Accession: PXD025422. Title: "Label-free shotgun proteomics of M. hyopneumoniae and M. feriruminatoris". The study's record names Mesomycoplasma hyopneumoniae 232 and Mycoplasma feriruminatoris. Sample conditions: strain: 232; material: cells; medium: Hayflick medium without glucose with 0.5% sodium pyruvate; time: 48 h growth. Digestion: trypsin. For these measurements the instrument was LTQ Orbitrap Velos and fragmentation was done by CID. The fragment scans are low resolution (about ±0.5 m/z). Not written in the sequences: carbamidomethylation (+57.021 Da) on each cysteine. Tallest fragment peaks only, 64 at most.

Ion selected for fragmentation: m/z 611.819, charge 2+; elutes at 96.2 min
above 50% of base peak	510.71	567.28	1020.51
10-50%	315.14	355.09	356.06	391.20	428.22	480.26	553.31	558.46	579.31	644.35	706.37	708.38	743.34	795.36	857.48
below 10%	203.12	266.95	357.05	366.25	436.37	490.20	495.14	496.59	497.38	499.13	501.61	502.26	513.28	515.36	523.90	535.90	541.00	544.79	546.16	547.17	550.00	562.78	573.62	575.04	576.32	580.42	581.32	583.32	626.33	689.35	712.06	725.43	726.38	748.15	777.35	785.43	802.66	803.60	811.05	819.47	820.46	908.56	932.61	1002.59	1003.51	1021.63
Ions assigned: 203.12 = y2 | 366.25 = y3 | 480.26 = y4 | 579.31 = y5 | 708.38 = y6 | 795.36 = y7 | 908.56 = y8 | 315.14 = b3 | 428.22 = b4 | 515.36 = b5 | 644.35 = b6 | 743.34 = b7 | 857.48 = b8 | 1020.51 = b9 | 777.35 = y7-H2O | 497.38 = b5-H2O | 626.33 = b6-H2O | 725.43 = b7-H2O | 1002.59 = b9-H2O | 580.42 = y5 isotope
Proposed sequence: NSLLSEVNYLA
Estimated probability: 99%
PTMs: none | Monoisotopic mass: 1221.6241 Da | Intensity explained: 47% | Specificity: one end was not made by the enzyme